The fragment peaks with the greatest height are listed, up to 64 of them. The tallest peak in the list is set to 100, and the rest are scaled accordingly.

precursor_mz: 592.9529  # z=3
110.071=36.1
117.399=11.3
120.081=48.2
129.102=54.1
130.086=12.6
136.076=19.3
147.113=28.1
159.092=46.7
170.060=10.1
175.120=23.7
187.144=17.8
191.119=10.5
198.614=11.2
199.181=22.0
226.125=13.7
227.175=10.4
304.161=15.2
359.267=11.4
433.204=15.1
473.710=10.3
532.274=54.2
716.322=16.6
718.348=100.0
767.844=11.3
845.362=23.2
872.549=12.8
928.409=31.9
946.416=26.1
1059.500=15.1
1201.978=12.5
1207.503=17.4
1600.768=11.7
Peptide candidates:
#1 SRDLEDETLWVEER, probability 99%
Formula: C75H117N21O29
Explained intensity: 50%
Bond coverage: 8 of 13
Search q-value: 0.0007
From protein: Spectrin beta chain, erythrocytic (SPTB, P11277)
Specificity: one end was not made by the enzyme
Stretches of unproven order: S1-D6
Explained peaks: y1 at 175.120; y2 at 304.161; y3 at 433.204; y4 at 532.274; y5 at 718.348; b6 at 716.322; b7 at 845.362; b8 at 946.416; b8(2+) at 473.710; b9 at 1059.500; b8-18 at 928.409; imm(W) at 159.092

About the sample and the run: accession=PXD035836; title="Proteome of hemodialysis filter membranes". Material from Homo sapiens was analysed. Recorded for this sample: material: hemodialysis membrane eluate; clinical group: end stage renal disease; treatment: hemodialysis; extract: chaotropic buffer elution; time: day 9; method: Orbitrap Exploris 480 with FAIMS. The protease used was trypsin. Fragmentation = HCD.